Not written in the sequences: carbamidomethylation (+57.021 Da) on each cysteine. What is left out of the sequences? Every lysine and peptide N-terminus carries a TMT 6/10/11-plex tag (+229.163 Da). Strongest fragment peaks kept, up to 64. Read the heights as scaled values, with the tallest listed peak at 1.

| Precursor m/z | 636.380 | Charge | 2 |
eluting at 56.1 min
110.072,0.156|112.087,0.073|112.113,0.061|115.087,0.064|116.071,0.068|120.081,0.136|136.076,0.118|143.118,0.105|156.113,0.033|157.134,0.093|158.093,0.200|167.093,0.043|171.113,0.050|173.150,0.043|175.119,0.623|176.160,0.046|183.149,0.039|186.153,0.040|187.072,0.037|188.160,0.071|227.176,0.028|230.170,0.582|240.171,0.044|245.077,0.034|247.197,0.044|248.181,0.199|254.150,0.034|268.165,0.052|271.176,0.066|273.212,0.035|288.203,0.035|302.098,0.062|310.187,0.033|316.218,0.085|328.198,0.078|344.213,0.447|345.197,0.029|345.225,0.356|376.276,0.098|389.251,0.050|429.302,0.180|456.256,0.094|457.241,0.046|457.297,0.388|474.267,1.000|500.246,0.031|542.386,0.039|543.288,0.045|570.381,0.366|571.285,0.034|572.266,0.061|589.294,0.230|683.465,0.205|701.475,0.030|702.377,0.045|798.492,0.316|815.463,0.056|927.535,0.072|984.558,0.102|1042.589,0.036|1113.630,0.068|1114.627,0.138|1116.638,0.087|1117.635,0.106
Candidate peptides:
- NILLN(deam)EGIR (confidence 99%)
PTMs: deamidation on N5; Molecular formula: C53[13C]4H99N14[15N]O17; Explained intensity: 74%; Bond coverage: 8 of 8; Neutral mass: 1270.745 Da; Order not shown by the fragments: none
Assignments:
110.072,0.156 ?|112.087,0.073 R-NH3 immonium|112.113,0.061 ?|115.087,0.064 ?|116.071,0.068 ?|120.081,0.136 ?|136.076,0.118 ?|143.118,0.105 internal-GI-CO|156.113,0.033 ?|157.134,0.093 ?|158.093,0.200 y1-NH3|167.093,0.043 ?|171.113,0.050 internal-GI|173.150,0.043 ?|175.119,0.623 y1|176.160,0.046 ?|183.149,0.039 ?|186.153,0.040 ?|187.072,0.037 internal-EG|188.160,0.071 ?|227.176,0.028 internal-IL|230.170,0.582 whole tag|240.171,0.044 ?|245.077,0.034 internal-N(deam)E|247.197,0.044 ?|248.181,0.199 ?|254.150,0.034 ?|268.165,0.052 ?|271.176,0.066 y2-NH3|273.212,0.035 ?|288.203,0.035 y2|302.098,0.062 internal-N(deam)EG|310.187,0.033 ?|316.218,0.085 a1|328.198,0.078 y3-NH3|344.213,0.447 b1|345.197,0.029 ?|345.225,0.356 y3|376.276,0.098 ?|389.251,0.050 ?|429.302,0.180 a2|456.256,0.094 y4-H2O|457.241,0.046 y4-NH3|457.297,0.388 b2|474.267,1.000 y4|500.246,0.031 ?|542.386,0.039 a3|543.288,0.045 ?|570.381,0.366 b3|571.285,0.034 y5-H2O|572.266,0.061 y5-NH3|589.294,0.230 y5|683.465,0.205 b4|701.475,0.030 ?|702.377,0.045 y6|798.492,0.316 b5|815.463,0.056 y7|927.535,0.072 b6|984.558,0.102 b7|1042.589,0.036 ?|1113.630,0.068 ?|1114.627,0.138 ?|1116.638,0.087 ?|1117.635,0.106 ?

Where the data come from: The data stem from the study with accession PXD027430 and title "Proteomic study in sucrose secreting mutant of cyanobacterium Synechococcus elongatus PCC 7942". Organism of origin: Synechococcus elongatus PCC 7942 = FACHB-805. Proteomic analysis of a Synechococcus elongatus PCC 7942 strain engineered for inducible sucrose secretion, to see how sucrose export changes the proteome. Samples were TMT-labelled and pooled, so the single run holds several conditions mixed together. Digestion protease: trypsin. Which instrument? Q Exactive HF.